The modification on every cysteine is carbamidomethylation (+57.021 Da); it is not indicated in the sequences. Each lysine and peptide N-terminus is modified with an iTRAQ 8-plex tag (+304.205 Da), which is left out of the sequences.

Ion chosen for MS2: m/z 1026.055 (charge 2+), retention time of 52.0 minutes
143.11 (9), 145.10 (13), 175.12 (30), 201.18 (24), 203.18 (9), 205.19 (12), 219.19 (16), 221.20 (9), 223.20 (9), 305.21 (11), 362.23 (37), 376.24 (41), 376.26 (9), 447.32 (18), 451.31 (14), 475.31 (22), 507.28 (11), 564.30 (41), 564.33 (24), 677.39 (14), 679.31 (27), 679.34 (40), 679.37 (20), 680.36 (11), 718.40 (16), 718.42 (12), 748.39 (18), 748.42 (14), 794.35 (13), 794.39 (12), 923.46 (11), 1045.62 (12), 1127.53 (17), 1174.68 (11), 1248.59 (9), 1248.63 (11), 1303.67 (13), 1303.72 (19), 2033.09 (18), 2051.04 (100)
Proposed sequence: GIGTDEETLISILTER (confidence 0.90)
Modified residues: only the fixed ones
Monoisotopic mass: 2050.1101 Da
Cleavages seen: 7 of 15
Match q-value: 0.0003
Species: Felis catus
Measured neutral mass: 2050.095 Da
Residues the ladder does not order: G3-D5, T8-I10, S11-E15
What each peak is:
  175.12 y1
  362.23 b1
  447.32 a2
  475.31 b2
  718.42 y6
  748.42 b5
  1045.62 y9
  1174.68 y10
  1303.72 y11

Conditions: The biological material was derived from Felis catus. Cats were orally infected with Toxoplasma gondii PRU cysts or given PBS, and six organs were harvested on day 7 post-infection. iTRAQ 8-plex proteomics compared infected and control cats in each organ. Sample details: time: 7 days post-infection. Digestion: trypsin. Instrument for these spectra: TripleTOF 5600.